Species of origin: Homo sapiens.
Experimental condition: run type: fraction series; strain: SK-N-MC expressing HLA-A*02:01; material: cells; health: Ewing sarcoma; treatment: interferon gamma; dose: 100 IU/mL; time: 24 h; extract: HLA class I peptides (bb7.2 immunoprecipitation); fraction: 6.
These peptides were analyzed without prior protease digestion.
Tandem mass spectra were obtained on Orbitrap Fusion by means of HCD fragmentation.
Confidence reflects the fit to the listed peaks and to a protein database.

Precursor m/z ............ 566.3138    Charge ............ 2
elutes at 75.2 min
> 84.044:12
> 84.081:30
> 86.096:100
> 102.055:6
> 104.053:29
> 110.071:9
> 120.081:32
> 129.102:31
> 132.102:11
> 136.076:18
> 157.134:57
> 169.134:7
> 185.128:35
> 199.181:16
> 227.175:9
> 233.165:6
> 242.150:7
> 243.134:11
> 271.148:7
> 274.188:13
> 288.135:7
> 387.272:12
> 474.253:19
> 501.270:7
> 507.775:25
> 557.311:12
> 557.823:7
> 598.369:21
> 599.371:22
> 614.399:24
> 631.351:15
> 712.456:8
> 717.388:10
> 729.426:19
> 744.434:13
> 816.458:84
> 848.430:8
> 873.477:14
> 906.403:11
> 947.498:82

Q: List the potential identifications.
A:
1. ALMSDNLLRV: 99%

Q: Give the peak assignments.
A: 274.19 = y2+, 387.27 = y3+, 614.40 = y5+, 729.43 = y6+, 816.46 = y7+, 947.50 = y8+, 474.25 = y8++, 185.13 = b2+, 507.78 = b9++, 157.13 = a2+, 557.31 = prec-H2O++, 199.18 = internal-LL-CO, 227.18 = internal-LL, 86.10 = imm(L/I), 104.05 = imm(M)